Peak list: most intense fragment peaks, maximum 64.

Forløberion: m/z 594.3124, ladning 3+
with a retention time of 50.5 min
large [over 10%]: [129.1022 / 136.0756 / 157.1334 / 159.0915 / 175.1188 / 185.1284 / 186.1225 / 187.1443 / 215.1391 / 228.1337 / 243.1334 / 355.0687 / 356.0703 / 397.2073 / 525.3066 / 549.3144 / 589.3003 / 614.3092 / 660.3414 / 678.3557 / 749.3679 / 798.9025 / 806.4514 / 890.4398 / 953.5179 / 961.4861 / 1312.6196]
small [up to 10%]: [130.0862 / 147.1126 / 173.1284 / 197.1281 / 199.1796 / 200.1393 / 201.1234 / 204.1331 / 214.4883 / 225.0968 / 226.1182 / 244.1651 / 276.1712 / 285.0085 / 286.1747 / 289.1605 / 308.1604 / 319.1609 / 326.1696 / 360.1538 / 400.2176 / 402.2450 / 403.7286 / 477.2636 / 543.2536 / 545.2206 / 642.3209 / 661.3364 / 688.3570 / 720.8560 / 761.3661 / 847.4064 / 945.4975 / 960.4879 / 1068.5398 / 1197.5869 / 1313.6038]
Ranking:
* AIVGKDEDFKEFINR | 99%
PTMs: none | Elemental formula: C80H125N21O25 | Calculated mass: 1779.9155 Da | Error: -0.1 ppm | Share of listed intensity explained: 46% | Cleavages seen: 13 of 14 | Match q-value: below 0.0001 | Source protein: glutamate--tRNA ligase (DPMN_099583, A0A9D4LF73) | Taxon: Dreissena polymorpha | Precursor neutral mass: 1779.915 Da
Labelled peaks: 157.1334 a2 | 175.1188 y1 | 185.1284 b2 | 186.1225 internal-GK | 200.1393 internal-IN-CO | 228.1337 internal-IN | 276.1712 internal-FK | 289.1605 y2 | 400.2176 internal-VGKD | 402.2450 y3 | 403.7286 y6++ | 477.2636 y7++ | 549.3144 y4 | 660.3414 y5-H2O | 661.3364 y5-NH3 | 678.3557 y5 | 720.8560 y11++ | 749.3679 y12++ | 798.9025 y13++ | 806.4514 y6 | 953.5179 y7 | 1068.5398 y8 | 1197.5869 y9 | 1312.6196 y10

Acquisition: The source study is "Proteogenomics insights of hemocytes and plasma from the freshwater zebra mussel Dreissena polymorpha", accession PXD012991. In terms of species, the sample is from Dreissena polymorpha. Enzyme used for proteolysis: trypsin. MS/MS acquired on Q Exactive.